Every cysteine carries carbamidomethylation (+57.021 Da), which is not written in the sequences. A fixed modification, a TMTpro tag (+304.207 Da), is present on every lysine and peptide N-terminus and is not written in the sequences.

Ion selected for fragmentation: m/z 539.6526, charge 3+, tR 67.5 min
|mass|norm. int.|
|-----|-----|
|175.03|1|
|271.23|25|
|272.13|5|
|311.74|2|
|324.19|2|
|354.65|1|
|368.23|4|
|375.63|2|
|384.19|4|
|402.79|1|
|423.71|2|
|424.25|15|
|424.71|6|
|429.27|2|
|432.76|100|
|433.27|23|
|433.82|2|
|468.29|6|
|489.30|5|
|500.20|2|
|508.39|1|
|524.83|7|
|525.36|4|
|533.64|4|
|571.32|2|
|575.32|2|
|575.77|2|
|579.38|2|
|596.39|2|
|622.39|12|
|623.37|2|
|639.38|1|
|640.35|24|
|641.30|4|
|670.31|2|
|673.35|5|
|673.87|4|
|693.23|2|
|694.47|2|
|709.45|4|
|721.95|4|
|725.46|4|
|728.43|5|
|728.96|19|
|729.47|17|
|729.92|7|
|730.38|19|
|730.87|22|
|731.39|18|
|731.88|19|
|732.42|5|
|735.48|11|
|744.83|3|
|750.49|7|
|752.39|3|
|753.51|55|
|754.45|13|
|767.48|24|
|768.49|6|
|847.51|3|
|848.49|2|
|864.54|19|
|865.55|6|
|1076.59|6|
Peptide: YATLPPELRPR (0.65) / YATIPPELRPR (0.30)
Observed mass: 1615.936 Da
Peak annotations, taking the likeliest candidate:
271.23 y(4) 2+
767.48 y(6)
864.54 y(7)
432.76 y(7) 2+
489.30 y(8) 2+
575.32 y(10) 2+
468.29 b(1)
640.35 b(3)
753.51 b(4)
1076.59 b(7)
673.35 b(9) 2+
721.95 b(10) 2+
750.49 y(6)-NH3
847.51 y(7)-NH3
622.39 b(3)-H2O
735.48 b(4)-H2O
725.46 a(4)
424.25 y(7)-NH3 2+ or y(7)-H2O 2+
623.37 b(3)-H2O M+1
641.30 b(3) M+1
754.45 b(4) M+1
768.49 y(6) M+1
848.49 y(7)-NH3 M+1
865.55 y(7) M+1

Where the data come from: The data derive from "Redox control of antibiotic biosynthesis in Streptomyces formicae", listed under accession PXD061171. The sample originates from Streptomyces formicae. The peptides come from proteins digested with trypsin. The instrument in this experiment was Orbitrap Eclipse; ions were fragmented by CID. Expect fragment mass errors of up to 0.5 m/z.